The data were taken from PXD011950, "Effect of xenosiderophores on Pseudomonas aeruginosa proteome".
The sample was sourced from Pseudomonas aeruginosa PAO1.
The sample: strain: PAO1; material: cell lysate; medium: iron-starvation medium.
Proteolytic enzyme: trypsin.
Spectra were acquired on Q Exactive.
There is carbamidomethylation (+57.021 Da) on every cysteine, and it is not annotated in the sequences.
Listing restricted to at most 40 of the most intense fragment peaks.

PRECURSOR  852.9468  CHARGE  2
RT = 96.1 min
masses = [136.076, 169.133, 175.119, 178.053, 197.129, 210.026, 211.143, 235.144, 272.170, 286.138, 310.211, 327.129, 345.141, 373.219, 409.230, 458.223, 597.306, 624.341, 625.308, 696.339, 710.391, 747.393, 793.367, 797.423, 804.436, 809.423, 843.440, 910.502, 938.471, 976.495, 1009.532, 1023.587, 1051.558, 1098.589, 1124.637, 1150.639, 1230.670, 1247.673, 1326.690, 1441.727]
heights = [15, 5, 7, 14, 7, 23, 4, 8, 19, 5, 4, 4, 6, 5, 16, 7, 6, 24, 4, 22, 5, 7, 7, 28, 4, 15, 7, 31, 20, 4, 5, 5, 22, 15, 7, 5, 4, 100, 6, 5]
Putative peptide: LGDTAPVLELATDHPR (confidence 0.99)
Mods: none; Cleavages seen: 11 of 15; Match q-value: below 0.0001; Protein's organism: Pseudomonas aeruginosa; Measured neutral mass: 1703.879 Da; Stretches of unproven order: L1-D3, T4-A5, T12-D13
Fragment ions:
y11	1247.67
y11 2+	624.34
y9	1051.56
y6	696.34
y8	938.47
y2	272.17
y3	409.23
y7	809.42
y1	175.12
b5	458.22
PV internal	197.13
GDTA internal	345.14
b3	286.14
PV-CO internal	169.13
y13 2+	710.39
y10	1150.64
y11-NH3	1230.67
PVL internal	310.21
y5	625.31